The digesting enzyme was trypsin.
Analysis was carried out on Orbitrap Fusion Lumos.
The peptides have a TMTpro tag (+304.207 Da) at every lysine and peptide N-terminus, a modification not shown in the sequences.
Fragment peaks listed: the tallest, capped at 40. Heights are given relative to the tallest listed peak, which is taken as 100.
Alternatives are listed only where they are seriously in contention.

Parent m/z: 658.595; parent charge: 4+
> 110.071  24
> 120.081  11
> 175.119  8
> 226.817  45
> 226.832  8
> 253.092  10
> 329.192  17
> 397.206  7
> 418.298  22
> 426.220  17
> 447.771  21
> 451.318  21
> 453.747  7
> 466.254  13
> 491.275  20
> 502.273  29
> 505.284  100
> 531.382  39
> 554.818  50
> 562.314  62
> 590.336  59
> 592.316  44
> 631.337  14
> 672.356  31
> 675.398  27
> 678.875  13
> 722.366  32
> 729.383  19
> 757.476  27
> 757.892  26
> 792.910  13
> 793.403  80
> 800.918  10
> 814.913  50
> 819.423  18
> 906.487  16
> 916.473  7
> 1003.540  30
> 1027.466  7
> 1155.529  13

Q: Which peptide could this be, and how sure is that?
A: LLPEHDVAYDGNPLAQQHGPR
Est. probability: 99%

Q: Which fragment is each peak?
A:
| m/z | ion |
|---|---|
| 175.119 | y1 |
| 329.192 | y3 |
| 466.254 | y4 |
| 722.366 | y6 |
| 793.403 | y7 |
| 397.206 | y7^2 |
| 906.487 | y8 |
| 453.747 | y8^2 |
| 1003.540 | y9 |
| 502.273 | y9^2 |
| 418.298 | b1 |
| 531.382 | b2 |
| 757.476 | b4 |
| 447.771 | b5^2 |
| 505.284 | b6^2 |
| 554.818 | b7^2 |
| 590.336 | b8^2 |
| 729.383 | b10^2 |
| 757.892 | b11^2 |
| 814.913 | b12^2 |
| 253.092 | internal-HD |
| 110.071 | imm(H) |

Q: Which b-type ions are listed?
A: b1, b2, b4, b5, b6, b7, b8, b10, b11 and b12.

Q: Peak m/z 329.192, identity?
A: It is y3 at m/z 329.192: the last 3 residues (GPR), charge 1+.

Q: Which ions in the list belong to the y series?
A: y1, y3, y4, y6, y7, y8 and y9.